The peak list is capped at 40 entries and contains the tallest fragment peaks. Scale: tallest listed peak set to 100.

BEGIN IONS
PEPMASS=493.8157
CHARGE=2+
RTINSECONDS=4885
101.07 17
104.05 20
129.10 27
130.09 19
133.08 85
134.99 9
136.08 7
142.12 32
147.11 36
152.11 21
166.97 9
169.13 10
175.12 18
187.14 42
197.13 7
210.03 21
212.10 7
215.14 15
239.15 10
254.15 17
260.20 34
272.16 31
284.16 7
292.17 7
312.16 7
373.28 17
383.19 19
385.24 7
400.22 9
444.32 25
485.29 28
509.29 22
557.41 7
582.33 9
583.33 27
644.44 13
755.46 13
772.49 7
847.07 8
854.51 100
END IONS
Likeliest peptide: LTQSLAILK (0.99)
Modifications: none
Elemental formula: C45H83N11O13
Explained intensity: 42%
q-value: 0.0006
Measured neutral mass: 985.617 Da
Order taken from the database: L1-T2
Fragment annotation: 147.11 y1, 260.20 y2, 373.28 y3, 444.32 y4, 557.41 y5, 644.44 y6, 772.49 y7, 215.14 b2, 129.10 y1-18, 130.09 y1-17, 755.46 y7-17, 197.13 b2-18, 187.14 a2, 254.15 int SLA-18, 272.16 int SLA, 385.24 int SLAI, 400.22 int QSLA, 101.07 imm. Q

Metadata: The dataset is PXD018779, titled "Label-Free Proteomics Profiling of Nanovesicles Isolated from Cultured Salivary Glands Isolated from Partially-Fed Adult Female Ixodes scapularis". organism=Ixodes scapularis. Conditions of this sample: material: salivary gland extracellular vesicles; time: partially fed adult female, 24 hours ex vivo culture; medium: L15C300 vesicle-free medium; extract: sucrose gradient vesicle fraction. Proteins were digested with trypsin. Recorded on Q Exactive HF.